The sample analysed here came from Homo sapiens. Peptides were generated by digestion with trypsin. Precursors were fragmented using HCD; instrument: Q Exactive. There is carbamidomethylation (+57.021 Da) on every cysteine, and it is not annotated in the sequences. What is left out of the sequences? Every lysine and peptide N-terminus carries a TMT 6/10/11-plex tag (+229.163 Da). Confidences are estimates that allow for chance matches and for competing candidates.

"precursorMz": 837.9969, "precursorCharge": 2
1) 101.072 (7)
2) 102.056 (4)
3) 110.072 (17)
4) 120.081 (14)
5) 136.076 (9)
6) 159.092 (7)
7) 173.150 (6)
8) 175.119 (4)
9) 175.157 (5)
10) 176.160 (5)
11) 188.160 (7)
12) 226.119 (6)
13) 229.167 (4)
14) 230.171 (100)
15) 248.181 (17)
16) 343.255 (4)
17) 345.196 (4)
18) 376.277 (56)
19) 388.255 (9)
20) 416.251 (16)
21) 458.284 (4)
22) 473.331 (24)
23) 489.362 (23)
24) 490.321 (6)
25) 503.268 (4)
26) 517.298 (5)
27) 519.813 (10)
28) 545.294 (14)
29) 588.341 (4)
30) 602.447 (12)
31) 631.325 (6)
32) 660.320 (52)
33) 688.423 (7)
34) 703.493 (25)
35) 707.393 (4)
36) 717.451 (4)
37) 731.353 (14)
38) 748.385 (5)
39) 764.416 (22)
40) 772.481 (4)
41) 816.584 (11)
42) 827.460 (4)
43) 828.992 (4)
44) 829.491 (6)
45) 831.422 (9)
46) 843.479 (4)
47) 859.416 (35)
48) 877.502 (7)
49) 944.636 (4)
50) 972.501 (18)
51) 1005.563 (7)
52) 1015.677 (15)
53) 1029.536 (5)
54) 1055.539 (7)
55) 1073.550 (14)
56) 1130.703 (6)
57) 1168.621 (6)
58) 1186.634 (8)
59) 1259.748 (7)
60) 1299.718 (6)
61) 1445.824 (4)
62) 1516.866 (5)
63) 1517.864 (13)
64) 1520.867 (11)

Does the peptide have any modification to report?
No modification to report.

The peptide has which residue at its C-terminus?
K (lysine).

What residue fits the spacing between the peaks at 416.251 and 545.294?
A residue mass of 129.043, that of glutamate (E), matches the observed gap of 129.043.

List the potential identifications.
WEDAQITLLK
Confidence: 99%

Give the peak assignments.
101.072 immonium Q, 102.056 immonium E, 159.092 immonium W, 230.171 cleaved tag, 376.277 y1, 388.255 a1, 416.251 b1, 489.362 y2, 517.298 a2, 545.294 b2, 602.447 y3, 660.320 b3, 703.493 y4, 731.353 b4, 816.584 y5, 828.992 precursor-H2O++, 829.491 precursor-NH3++, 831.422 a5, 859.416 b5, 944.636 y6, 972.501 b6, 1015.677 y7, 1055.539 b7-H2O, 1073.550 b7, 1130.703 y8, 1168.621 b8-H2O, 1186.634 b8, 1259.748 y9, 1299.718 b9

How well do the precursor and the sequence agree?
Referenced to the computed m/z of 837.9952, the error is +2.1 ppm.

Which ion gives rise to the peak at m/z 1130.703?
m/z 1130.703 is assigned as y8, that is, the last 8 residues (DAQITLLK), charge 1+.